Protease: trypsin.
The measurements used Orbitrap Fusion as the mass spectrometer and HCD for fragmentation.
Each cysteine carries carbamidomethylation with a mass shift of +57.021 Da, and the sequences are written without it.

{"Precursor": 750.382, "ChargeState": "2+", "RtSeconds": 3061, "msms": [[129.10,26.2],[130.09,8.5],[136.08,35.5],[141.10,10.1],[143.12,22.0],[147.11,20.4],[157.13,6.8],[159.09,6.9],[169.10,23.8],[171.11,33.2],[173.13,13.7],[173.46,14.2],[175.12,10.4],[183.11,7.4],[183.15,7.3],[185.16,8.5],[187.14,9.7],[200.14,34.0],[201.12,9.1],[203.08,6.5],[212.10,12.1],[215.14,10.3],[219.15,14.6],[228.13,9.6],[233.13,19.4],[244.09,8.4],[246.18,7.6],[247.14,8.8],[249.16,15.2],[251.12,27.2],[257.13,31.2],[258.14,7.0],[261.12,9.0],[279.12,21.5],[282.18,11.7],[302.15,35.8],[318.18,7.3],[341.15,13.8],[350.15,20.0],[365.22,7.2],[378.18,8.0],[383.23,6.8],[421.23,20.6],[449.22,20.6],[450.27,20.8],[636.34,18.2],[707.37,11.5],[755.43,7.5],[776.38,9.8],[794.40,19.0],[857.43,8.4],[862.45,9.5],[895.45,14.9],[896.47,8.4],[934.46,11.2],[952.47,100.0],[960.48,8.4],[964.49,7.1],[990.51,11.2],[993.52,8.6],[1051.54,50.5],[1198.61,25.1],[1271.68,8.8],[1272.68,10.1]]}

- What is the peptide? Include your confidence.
  VAMFVGTSAGEGFVK
How sure: 99%

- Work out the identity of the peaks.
  y_1 147.11
y_2 246.18
y_4 450.27
y_6 636.34
y_7 707.37
y_8 794.40
y_9 895.45
y_10 952.47
y_11 1051.54
y_12 1198.61
b_2 171.11
b_3 302.15
b_4 449.22
y_1-18 129.10
y_1-17 130.09
y_10-18 934.46
a_2 143.12
a_4 421.23
internal AM 203.08
internal FV-28 219.15
internal GEG 244.09
internal FV 247.14
internal MF-28 251.12
internal VGT 258.14
internal MF 279.12
internal AMF 350.15
internal MFV 378.18

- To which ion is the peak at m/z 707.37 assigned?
  m/z 707.37 is due to y_7, that is, the last 7 residues (AGEGFVK), charge 1+.

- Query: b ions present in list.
  b2, b3 and b4.

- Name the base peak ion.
  The peak at m/z 952.47 is y_10: the last 10 residues (GTSAGEGFVK), charge 1+.